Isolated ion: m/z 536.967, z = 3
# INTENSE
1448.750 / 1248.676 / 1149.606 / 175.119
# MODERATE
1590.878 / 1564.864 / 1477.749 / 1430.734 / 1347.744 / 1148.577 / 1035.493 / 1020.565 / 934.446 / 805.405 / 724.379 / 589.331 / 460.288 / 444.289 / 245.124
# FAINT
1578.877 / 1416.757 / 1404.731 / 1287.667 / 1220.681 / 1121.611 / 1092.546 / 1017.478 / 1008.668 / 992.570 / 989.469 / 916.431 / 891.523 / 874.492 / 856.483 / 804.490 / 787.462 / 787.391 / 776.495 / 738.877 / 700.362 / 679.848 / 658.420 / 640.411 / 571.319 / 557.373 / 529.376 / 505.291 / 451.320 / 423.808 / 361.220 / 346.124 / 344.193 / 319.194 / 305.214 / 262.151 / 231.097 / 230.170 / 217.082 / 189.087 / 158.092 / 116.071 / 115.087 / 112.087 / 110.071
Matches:
  [TMTpro]-RITESEEVVSR, confident
Mods: a TMTpro tag on the N-terminus
Theoretical neutral mass: 1607.8803 Da
Species: Mus musculus
Order not shown by the fragments: none
Identified fragments:
1149.606 → b7
1248.676 → b8
175.119 → y1
805.405 → y7
460.288 → y4
589.331 → y5
1148.577 → y10
1035.493 → y9
934.446 → y8
245.124 → y2-NH3
1347.744 → b9
1020.565 → b6
361.220 → y3
1121.611 → a7
658.420 → b3-NH3
557.373 → b2-NH3
262.151 → y2
158.092 → y1-NH3
1220.681 → a8
804.490 → b4
787.462 → b4-NH3
992.570 → a6
916.431 → y8-H2O
776.495 → a4
112.087 → imm(R-NH3)
344.193 → y3-NH3
305.214 → cleaved tag
571.319 → y5-H2O
700.362 → y6-H2O
1017.478 → y9-H2O
346.124 → int(ESE)
891.523 → b5
231.097 → int(TE)
1416.757 → b10-H2O
787.391 → y7-H2O
874.492 → b5-NH3
217.082 → int(ES)
189.087 → int(ES-CO)

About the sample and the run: Organism(s): Mus musculus. The sample: strain: C57BL/6J; genotype: wild type; mixed in run: ages 6, 15, 24 and 30 months. Digestion: trypsin. Data acquired on Orbitrap Fusion Lumos.